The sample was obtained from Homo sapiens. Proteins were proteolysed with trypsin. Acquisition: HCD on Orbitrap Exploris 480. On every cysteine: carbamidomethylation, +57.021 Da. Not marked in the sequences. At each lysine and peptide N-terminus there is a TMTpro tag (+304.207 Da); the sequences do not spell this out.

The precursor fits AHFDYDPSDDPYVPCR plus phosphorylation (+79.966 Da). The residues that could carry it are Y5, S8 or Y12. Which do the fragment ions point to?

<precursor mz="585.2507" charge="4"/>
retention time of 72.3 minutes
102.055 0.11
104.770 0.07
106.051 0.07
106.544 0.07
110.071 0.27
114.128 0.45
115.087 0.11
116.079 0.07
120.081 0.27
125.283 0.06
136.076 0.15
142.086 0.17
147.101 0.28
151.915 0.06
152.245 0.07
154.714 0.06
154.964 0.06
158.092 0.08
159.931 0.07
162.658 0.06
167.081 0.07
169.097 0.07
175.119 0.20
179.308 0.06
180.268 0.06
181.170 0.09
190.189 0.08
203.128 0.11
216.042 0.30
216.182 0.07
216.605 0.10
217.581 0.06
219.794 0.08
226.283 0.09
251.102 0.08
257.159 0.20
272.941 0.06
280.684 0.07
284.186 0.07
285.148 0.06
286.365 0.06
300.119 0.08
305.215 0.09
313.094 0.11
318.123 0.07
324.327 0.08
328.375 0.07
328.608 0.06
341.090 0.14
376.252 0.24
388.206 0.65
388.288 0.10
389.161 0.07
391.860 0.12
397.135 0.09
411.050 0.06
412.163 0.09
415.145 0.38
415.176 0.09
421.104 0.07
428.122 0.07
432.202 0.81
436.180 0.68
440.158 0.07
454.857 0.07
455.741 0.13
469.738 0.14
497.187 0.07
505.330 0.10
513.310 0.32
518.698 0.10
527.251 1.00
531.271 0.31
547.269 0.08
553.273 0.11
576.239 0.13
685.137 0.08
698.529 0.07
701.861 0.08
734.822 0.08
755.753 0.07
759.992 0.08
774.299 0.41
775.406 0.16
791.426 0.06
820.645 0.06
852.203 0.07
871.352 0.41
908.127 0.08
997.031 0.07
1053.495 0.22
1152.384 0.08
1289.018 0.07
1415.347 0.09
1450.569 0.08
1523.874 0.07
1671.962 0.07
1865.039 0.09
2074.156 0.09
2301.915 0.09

Placement on Y12 fits y6++ at 436.180 and y6 at 871.352; placement on S8 does not. Take y6++ at 436.180, b6++ at 527.251 and y6 at 871.352: this evidence fits Y12 and not Y5. So it is Y12: AHFDYDPSDDPY[+79.9663]VPCR.

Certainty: near certain, 99%
Annotation: 110.071 is immonium H; 120.081 is immonium F; 136.076 is immonium Y; 158.092 is y1-NH3; 175.119 is y1; 216.042 is immonium Y(ph); 216.605 is y3++; 257.159 is b2++; 300.119 is int(DPS); 305.215 is whole tag; 313.094 is int(PY[+79.9663]-CO); 318.123 is y2-NH3; 341.090 is int(PY[+79.9663]); 376.252 is b1; 388.206 is b4++; 415.145 is int(DPSD); 415.176 is y3-NH3; 432.202 is y3; 436.180 is y6++; 440.158 is int(PY[+79.9663]V); 469.738 is b5++; 513.310 is b2; 527.251 is b6++; 531.271 is y4; 774.299 is y5; 775.406 is b4; 871.352 is y6; 1053.495 is b6